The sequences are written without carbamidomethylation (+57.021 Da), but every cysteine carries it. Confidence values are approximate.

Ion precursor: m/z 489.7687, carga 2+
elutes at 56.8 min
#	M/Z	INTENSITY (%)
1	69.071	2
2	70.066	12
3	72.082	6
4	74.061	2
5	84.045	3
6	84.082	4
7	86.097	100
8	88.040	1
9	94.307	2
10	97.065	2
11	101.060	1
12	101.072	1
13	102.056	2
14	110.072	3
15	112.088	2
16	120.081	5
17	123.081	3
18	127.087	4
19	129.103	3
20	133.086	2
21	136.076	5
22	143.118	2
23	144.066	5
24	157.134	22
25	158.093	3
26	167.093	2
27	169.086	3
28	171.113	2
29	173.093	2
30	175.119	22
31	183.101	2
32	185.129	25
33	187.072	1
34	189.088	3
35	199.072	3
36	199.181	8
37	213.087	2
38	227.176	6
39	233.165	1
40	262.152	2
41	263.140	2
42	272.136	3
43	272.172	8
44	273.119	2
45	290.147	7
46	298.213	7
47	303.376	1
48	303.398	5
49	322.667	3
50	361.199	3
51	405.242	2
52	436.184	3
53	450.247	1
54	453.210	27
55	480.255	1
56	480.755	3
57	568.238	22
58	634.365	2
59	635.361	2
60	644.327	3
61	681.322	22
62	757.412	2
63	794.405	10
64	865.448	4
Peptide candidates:
1. LAILDYDR (99%)
Modifications: none; Molecular formula: C44H71N11O14; Theoretical neutral mass: 977.5182 Da; Error: +4.7 ppm; Bond coverage: 7 of 7; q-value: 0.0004; Measured neutral mass: 977.523 Da
Matched peaks:
| m/z | ion |
|---|---|
| 175.119 | y1 |
| 290.147 | y2 |
| 453.210 | y3 |
| 568.238 | y4 |
| 681.322 | y5 |
| 794.405 | y6 |
| 865.448 | y7 |
| 185.129 | b2 |
| 298.213 | b3 |
| 158.093 | y1-17 |
| 272.136 | y2-18 |
| 273.119 | y2-17 |
| 436.184 | y3-17 |
| 157.134 | a2 |
| 199.181 | int IL-28 |
| 227.176 | int IL |
| 86.097 | L/I immonium |
| 88.040 | D immonium |
| 112.088 | R-17 immonium |
| 136.076 | Y immonium |

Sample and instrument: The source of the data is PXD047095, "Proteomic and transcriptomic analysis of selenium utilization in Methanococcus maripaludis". The sample material stems from Methanococcus maripaludis. Sample conditions: strain: JJ (DSM 2067); genome: CP026606; material: cells; medium: McSe medium. The peptides result from digestion with trypsin. Instrument: Q Exactive (fragmentation by HCD).